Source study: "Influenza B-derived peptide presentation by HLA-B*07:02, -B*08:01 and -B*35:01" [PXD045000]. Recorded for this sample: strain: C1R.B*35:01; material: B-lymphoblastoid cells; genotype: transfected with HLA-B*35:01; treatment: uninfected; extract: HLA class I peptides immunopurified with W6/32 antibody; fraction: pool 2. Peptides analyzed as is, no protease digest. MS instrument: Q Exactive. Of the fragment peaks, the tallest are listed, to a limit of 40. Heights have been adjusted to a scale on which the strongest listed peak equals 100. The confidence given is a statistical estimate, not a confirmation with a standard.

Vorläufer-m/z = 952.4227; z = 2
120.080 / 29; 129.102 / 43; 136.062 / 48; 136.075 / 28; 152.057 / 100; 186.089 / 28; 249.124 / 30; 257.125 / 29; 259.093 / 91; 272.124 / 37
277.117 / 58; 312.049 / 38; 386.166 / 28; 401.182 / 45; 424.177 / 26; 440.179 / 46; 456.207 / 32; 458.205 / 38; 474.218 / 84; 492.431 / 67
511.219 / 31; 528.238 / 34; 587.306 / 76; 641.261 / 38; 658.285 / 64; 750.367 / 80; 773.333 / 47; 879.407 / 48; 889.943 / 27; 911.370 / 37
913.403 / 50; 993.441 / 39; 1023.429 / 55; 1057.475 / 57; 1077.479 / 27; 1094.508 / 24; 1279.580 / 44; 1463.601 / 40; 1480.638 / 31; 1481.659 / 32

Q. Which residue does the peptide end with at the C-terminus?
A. Glutamate, E.

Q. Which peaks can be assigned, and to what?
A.
m/z 259.09: y2-H2O
m/z 474.22: b4
m/z 750.37: b6
m/z 587.31: b5
m/z 277.12: int. FE
m/z 879.41: b7
m/z 1279.58: b11
m/z 1463.60: b13-NH3
m/z 993.44: b8
m/z 911.37: y8
m/z 456.21: b4-H2O
m/z 1480.64: b13
m/z 249.12: int. FE-CO
m/z 120.08: immonium F
m/z 186.09: int. GQ
m/z 136.08: immonium Y
m/z 1077.48: b9-NH3
m/z 424.18: y3
m/z 1094.51: b9

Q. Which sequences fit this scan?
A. {"TDKELYENTGQSNFEE": "99%"}

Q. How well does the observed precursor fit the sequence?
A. A theoretical m/z of 952.4132 puts the error at +9.9 ppm.

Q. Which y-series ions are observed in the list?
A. y3 and y8.